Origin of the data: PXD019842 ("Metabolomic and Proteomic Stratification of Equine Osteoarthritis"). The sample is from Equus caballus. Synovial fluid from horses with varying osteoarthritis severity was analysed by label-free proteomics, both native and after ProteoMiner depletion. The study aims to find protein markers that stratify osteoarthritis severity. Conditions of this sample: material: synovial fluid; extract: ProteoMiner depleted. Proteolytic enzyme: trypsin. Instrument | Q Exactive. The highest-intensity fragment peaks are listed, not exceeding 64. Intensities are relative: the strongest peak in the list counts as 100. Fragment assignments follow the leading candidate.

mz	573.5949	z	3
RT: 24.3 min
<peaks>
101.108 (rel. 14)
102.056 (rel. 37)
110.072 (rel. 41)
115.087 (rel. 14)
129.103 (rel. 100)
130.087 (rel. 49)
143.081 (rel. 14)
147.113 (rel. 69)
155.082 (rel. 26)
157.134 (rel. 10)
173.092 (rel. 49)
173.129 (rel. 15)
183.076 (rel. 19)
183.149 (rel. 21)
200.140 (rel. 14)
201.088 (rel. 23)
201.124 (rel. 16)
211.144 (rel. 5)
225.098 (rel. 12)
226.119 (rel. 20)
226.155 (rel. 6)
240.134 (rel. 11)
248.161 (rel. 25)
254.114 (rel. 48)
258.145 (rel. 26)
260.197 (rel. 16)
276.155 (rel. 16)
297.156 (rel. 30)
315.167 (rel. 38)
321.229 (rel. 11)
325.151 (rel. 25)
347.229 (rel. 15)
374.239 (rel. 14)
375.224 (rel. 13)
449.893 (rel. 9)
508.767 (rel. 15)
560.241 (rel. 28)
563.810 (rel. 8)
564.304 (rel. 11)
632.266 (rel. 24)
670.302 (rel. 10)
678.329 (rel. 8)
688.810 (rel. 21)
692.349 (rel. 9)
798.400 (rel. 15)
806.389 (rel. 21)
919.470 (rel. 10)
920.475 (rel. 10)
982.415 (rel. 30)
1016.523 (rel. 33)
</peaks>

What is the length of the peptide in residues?
17 residues in total.

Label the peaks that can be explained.
y1 +K (147.113), y2 +E (276.155), y3 +V (375.224), y6 +SSE (678.329), y9 +GSC[Carbamidomethyl] (982.415), y10 2+ +H (560.241), y12 2+ +GS (632.266), y13 2+ +L (688.810), b2 +EA (201.088), y1-H2O (129.103), y1-NH3 (130.087), y2-H2O (258.145), b2-H2O (183.076), b3-H2O (254.114), b4-H2O (325.151), a1 (102.056), a2 (173.092), internal-AA-CO (115.087), internal-AA (143.081), internal-SH (225.098), K immonium (101.108), H immonium (110.072)

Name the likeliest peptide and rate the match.
EAAALGSHGSC[Carbamidomethyl]SSEVEK (very strong)

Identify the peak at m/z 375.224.
The signal at m/z 375.224 is annotated y3: the last 3 residues (VEK), charge 1+.

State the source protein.
V-type proton ATPase subunit G (ATP6V1G1, A0A3Q2IGG6), residues 70 to 86.

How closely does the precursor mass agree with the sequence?
That is an error of +3.0 ppm, since the calculated m/z is 573.5932.

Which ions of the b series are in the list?
b2.